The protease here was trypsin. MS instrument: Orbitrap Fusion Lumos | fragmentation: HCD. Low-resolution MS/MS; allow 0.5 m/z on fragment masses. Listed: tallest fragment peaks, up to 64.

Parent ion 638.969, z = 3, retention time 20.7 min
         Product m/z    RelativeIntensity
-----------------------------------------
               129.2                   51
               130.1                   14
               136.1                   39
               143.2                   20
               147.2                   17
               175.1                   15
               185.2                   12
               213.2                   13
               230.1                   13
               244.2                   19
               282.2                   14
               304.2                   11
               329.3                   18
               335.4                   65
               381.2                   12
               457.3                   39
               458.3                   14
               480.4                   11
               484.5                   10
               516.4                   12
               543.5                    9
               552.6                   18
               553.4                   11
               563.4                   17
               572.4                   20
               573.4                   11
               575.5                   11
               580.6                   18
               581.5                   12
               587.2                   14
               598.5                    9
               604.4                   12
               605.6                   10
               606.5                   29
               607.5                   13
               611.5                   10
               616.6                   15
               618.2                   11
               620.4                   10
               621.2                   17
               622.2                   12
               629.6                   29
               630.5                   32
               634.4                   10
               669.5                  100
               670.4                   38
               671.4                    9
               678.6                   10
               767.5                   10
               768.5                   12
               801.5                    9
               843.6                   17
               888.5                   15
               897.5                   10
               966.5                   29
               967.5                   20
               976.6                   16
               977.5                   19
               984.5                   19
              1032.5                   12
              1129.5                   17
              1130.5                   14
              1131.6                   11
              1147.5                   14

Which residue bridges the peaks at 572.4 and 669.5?
The gap comes to 97.1. The residue that fits is proline (P), residue mass 97.1.

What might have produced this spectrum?
DNGDGTHTVSYVPDKPGR [very strong, 99%]

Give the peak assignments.
y1 +R 175.1
y3 +PG 329.3
y4 +K 457.3
y5 +D 572.4
y6 +P 669.5
y6++ 335.4
y7 +V 768.5
y12++ 678.6
y16++ 843.6
b2 +DN 230.1
b9 897.5
b10 +S 984.5
b11 +Y 1147.5
b2-NH3 213.2
b10-H2O 966.5
b11-H2O 1129.5
Y immonium 136.1
y4 isotope 458.3
y6 isotope 670.4
b10-H2O isotope 967.5
b11-H2O isotope 1130.5

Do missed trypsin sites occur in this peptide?
None.